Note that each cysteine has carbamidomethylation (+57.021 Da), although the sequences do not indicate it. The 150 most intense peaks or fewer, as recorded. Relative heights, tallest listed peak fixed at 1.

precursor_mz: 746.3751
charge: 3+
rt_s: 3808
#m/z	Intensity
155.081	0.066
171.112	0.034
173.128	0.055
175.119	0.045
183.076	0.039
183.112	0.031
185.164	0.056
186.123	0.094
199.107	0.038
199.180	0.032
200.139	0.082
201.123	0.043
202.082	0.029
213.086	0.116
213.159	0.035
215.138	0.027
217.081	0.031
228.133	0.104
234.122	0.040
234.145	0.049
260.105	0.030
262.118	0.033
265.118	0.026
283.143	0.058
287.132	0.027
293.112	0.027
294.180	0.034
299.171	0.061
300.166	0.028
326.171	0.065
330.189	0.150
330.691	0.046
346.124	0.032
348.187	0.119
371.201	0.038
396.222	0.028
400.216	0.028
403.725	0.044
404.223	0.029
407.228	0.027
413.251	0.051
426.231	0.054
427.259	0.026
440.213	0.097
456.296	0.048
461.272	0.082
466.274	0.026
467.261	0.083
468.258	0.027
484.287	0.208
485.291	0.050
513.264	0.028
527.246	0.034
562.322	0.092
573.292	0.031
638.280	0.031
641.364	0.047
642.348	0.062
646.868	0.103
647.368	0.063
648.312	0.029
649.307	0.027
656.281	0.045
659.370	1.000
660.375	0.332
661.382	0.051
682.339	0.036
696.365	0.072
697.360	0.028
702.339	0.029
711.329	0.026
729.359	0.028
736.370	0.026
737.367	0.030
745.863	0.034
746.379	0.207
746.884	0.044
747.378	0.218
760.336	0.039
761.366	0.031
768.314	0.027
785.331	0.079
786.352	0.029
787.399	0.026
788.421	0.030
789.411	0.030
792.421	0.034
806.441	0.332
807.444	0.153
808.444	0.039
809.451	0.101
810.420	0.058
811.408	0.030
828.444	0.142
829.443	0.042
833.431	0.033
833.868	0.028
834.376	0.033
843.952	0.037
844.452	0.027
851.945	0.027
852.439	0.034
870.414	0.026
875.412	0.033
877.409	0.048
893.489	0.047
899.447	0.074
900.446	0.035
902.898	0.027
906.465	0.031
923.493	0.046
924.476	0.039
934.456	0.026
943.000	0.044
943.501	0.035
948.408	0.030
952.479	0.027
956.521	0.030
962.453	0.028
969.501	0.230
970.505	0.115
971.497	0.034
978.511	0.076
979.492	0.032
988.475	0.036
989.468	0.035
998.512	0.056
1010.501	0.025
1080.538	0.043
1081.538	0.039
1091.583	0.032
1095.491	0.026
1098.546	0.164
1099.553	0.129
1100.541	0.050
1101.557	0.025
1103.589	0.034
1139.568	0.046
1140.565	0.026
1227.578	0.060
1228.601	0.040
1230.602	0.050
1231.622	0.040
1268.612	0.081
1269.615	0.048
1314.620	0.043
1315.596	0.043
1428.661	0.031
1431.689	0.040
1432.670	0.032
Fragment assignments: 234.145 [y2]; 348.187 [y3]; 461.272 [y4]; 562.322 [y5]; 659.370 [y6]; 330.189 [y6++]; 806.441 [y7]; 403.725 [y7++]; 969.501 [y8]; 1098.546 [y9]; 1227.578 [y10]; 1314.620 [y11]; 1428.661 [y12]; 877.409 [y15++]; 186.123 [b2]; 300.166 [b3]; 413.251 [b4]; 484.287 [b5]; 696.365 [b7]; 809.451 [b8]; 923.493 [b9]; 1139.568 [b11]; 1268.612 [b12]; 1431.689 [b13]; 641.364 [y6-H2O]; 642.348 [y6-NH3]; 788.421 [y7-H2O]; 789.411 [y7-NH3]; 952.479 [y8-NH3]; 1080.538 [y9-H2O]; 649.307 [y11-NH3++]; 283.143 [b3-NH3]; 396.222 [b4-NH3]; 466.274 [b5-H2O]; 467.261 [b5-NH3]; 792.421 [b8-NH3]; 906.465 [b9-NH3]; 746.379 [precursor+++]; 171.112 [internal PT-CO]; 199.107 [internal PT]; 200.139 [internal NI-CO]; 202.082 [internal NS]; 213.086 [internal PD]; 215.138 [internal TL]; 217.081 [internal SE]; 228.133 [internal NI]; 265.118 [internal EY-CO]; 293.112 [internal EY]; 299.171 [internal NIA]; 326.171 [internal PDI]; 346.124 [internal SEE]; 426.231 [internal PTLN]; 440.213 [internal PDIN]; 513.264 [internal PTLNS]; 527.246 [internal PDINS]; 330.691 [y6++ 13C]; 404.223 [y7++ 13C]; 485.291 [b5 13C]; 660.375 [y6 13C]; 661.382 [y6 13C2]; 807.444 [y7 13C]; 808.444 [y7 13C2]; 970.505 [y8 13C]; 1081.538 [y9-H2O 13C]; 1099.553 [y9 13C]; 1140.565 [b11 13C]; 1269.615 [b12 13C]
Assignment: GKNIAPDINSEEYFPTLNSK
Confidence in the match: 99%
Modifications: none
Chemical formula: C99H153N25O34
Calculated mass: 2236.1012 Da
Error: +1.0 ppm
Intensity explained: 63%
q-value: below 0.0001
Observed mass: 2236.103 Da

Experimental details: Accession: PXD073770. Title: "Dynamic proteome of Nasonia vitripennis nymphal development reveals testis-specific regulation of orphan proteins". Taxon: Nasonia vitripennis. Proteomic profiling of heads, legs and testes of Nasonia vitripennis males across four successive pupal stages (white, red-eyed white, bicolor, black nymph), with a focus on testis differentiation. Each tissue and stage was sampled as three independent pools of 64 wasps. Protein cleavage by trypsin. Which instrument? Q Exactive HF.